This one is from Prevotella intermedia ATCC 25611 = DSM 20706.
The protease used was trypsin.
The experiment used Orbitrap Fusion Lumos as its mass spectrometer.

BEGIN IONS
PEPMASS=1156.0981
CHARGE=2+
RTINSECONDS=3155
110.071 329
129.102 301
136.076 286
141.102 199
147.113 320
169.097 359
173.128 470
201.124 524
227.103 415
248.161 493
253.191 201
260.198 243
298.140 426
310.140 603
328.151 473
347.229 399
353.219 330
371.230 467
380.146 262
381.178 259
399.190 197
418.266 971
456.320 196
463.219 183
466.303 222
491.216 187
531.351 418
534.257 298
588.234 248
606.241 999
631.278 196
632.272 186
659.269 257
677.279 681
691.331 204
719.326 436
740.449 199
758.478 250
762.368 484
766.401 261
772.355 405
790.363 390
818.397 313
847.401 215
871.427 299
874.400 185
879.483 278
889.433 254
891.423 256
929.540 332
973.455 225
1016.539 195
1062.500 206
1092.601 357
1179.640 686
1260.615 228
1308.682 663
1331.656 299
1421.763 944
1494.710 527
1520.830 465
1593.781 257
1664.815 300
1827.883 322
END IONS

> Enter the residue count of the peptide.
Residues: 20.

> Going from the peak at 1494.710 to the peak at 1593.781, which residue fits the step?
The difference is 99.071, which corresponds to valine (V), residue mass 99.068.

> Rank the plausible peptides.
#1 SIIGIYAVYADEHLYLDDLK: 99%

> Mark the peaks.
110.071 Imm-H | 129.102 y1-H2O | 136.076 Imm-Y | 147.113 y1 | 173.128 a2 | 201.124 b2 | 260.198 y2 | 353.219 b4-H2O | 371.230 b4 | 466.303 b5-H2O | 766.401 y6 | 879.483 y7 | 1016.539 y8 | 1260.615 y10 | 1331.656 y11 | 1494.710 y12 | 1593.781 y13 | 1664.815 y14 | 1827.883 y15

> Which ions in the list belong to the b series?
b2 and b4.